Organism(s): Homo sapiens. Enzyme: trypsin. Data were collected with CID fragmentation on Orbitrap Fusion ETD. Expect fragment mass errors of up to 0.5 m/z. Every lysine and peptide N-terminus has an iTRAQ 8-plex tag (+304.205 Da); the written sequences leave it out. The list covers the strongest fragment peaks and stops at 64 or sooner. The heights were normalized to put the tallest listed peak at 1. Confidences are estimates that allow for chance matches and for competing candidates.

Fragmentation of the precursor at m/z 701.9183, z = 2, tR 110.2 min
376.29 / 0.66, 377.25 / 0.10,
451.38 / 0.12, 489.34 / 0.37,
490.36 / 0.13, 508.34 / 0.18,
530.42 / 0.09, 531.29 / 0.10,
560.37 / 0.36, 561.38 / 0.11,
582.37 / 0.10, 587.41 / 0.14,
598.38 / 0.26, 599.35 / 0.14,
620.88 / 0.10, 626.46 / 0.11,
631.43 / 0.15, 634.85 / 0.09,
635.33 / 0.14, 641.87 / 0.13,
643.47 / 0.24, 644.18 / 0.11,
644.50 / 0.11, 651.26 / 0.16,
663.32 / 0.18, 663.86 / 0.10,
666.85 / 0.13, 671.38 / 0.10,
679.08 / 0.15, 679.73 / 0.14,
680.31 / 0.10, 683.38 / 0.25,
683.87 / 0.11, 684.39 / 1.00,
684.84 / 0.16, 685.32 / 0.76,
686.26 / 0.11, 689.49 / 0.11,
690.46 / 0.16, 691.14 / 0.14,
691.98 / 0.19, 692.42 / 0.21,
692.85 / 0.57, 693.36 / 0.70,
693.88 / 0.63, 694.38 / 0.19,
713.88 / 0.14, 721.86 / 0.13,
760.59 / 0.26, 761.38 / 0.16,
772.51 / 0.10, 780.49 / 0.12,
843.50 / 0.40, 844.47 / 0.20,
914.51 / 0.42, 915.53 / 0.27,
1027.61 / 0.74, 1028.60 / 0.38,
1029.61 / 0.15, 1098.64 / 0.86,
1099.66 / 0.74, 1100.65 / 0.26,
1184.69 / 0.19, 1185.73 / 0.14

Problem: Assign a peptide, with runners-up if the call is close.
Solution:
1. ALAAELNQLR: 0.99

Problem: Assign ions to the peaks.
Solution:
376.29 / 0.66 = b1, 377.25 / 0.10 = b1 isotope,
451.38 / 0.12 = ?, 489.34 / 0.37 = b2,
490.36 / 0.13 = b2 isotope, 508.34 / 0.18 = ?,
530.42 / 0.09 = y4, 531.29 / 0.10 = ?,
560.37 / 0.36 = b3, 561.38 / 0.11 = b3 isotope,
582.37 / 0.10 = ?, 587.41 / 0.14 = ?,
598.38 / 0.26 = ?, 599.35 / 0.14 = ?,
620.88 / 0.10 = ?, 626.46 / 0.11 = ?,
631.43 / 0.15 = b4, 634.85 / 0.09 = ?,
635.33 / 0.14 = ?, 641.87 / 0.13 = ?,
643.47 / 0.24 = y5, 644.18 / 0.11 = ?,
644.50 / 0.11 = ?, 651.26 / 0.16 = ?,
663.32 / 0.18 = ?, 663.86 / 0.10 = ?,
666.85 / 0.13 = ?, 671.38 / 0.10 = ?,
679.08 / 0.15 = ?, 679.73 / 0.14 = ?,
680.31 / 0.10 = ?, 683.38 / 0.25 = ?,
683.87 / 0.11 = ?, 684.39 / 1.00 = ?,
684.84 / 0.16 = ?, 685.32 / 0.76 = ?,
686.26 / 0.11 = ?, 689.49 / 0.11 = ?,
690.46 / 0.16 = ?, 691.14 / 0.14 = ?,
691.98 / 0.19 = ?, 692.42 / 0.21 = ?,
692.85 / 0.57 = ?, 693.36 / 0.70 = prec-H2O 2+,
693.88 / 0.63 = ?, 694.38 / 0.19 = ?,
713.88 / 0.14 = ?, 721.86 / 0.13 = ?,
760.59 / 0.26 = b5, 761.38 / 0.16 = ?,
772.51 / 0.10 = y6, 780.49 / 0.12 = ?,
843.50 / 0.40 = y7, 844.47 / 0.20 = y7 isotope,
914.51 / 0.42 = y8, 915.53 / 0.27 = y8 isotope,
1027.61 / 0.74 = y9, 1028.60 / 0.38 = y9 isotope,
1029.61 / 0.15 = ?, 1098.64 / 0.86 = b8-NH3,
1099.66 / 0.74 = b8-NH3 isotope, 1100.65 / 0.26 = ?,
1184.69 / 0.19 = ?, 1185.73 / 0.14 = ?